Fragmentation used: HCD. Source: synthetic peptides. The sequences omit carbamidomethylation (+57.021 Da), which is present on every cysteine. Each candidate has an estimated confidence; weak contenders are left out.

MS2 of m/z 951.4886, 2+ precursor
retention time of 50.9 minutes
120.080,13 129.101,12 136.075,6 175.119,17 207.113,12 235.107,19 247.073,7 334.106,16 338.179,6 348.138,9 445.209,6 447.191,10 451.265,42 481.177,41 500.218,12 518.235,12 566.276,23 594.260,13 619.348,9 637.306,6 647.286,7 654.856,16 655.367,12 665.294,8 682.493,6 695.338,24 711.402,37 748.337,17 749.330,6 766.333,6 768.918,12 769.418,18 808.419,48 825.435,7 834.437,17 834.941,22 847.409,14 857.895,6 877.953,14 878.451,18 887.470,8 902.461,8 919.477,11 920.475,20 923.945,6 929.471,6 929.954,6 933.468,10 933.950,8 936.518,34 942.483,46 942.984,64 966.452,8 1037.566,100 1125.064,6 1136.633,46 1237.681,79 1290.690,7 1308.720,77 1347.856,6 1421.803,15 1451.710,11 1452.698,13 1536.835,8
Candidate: FSMDLATVTKLEDIYR
ID confidence: almost certain
Modified residues: none
Formula: C85H136N20O27S
Calculated mass: 1900.9605 Da
Bonds covered: 14 of 15
Precursor neutral mass: 1900.963 Da
Interpreted peaks: 175.119 [y1 +R] | 338.179 [y2 +Y] | 451.265 [y3 +I] | 695.338 [y5 +ED] | 808.419 [y6 +L] | 936.518 [y7 +K] | 1037.566 [y8 +T] | 1136.633 [y9 +V] | 1237.681 [y10 +T] | 619.348 [y10(2+)] | 1308.720 [y11 +A] | 654.856 [y11(2+)] | 1421.803 [y12 +L] | 711.402 [y12(2+)] | 1536.835 [y13 +D] | 768.918 [y13(2+)] | 834.437 [y14(2+) +M] | 877.953 [y15(2+) +S] | 235.107 [b2 +FS] | 481.177 [b4 +MD] | 594.260 [b5 +L] | 665.294 [b6 +A] | 766.333 [b7 +T] | 966.452 [b9 +VT] | 1451.710 [b13] | 919.477 [y7-17] | 1290.690 [y11-18] | 825.435 [y14-18(2+)] | 348.138 [b3-18] | 647.286 [b6-18] | 748.337 [b7-18] | 847.409 [b8-18] | 207.113 [a2] | 637.306 [a6] | 942.483 [parent-18(2+)] | 942.984 [parent-17(2+)] | 247.073 [internal MD] | 334.106 [internal SMD] | 447.191 [internal SMDL] | 120.080 [imm F] | 136.075 [imm Y] | 769.418 [y13(2+) 13C] | 834.941 [y14(2+) 13C] | 878.451 [y15(2+) 13C]